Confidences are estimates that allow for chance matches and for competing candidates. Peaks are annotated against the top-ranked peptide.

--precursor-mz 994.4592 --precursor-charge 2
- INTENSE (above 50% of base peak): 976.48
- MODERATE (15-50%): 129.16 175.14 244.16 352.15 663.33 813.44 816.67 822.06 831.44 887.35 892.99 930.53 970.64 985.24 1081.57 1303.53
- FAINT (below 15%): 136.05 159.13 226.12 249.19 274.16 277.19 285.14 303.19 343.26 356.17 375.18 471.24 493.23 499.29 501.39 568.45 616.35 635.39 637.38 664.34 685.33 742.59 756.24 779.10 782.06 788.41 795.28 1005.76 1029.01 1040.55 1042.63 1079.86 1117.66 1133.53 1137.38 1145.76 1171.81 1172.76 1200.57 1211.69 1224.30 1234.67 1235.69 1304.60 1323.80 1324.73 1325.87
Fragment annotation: b8 970.64, y2-17 244.16, y1-18 129.16, b3 352.15, y13 1303.53, y16^2 887.35, y8 788.41, b4 499.29, y4 375.18, y11 1133.53, a4 471.24, b10 1200.57, y6 616.35, y13 isotope 1304.60, b5 685.33, imm. W 159.13
Possible sequences:
#1 VDHFWGLDDDGDLKGGNK, probability 99%
Theoretical neutral mass: 1986.9072 Da; Error: -1.7 ppm; Backbone bonds with an ion: 9 of 17; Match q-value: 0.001; Species: Mus musculus; Residues whose order the peaks leave open: V1-D2, G6-L7, G11-D12, L13-K14, G15-K18

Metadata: Sampled organism(s): Mus musculus. Recorded for this sample: strain: TX1072 female embryonic stem cell line or derived clone; material: embryonic stem cell nuclear extract; extract: anti-FLAG immunoprecipitation, on-bead digest. Enzyme: trypsin. Instrument and fragmentation method: Orbitrap Fusion, HCD. MS2 resolution: low (0.5 m/z tolerance).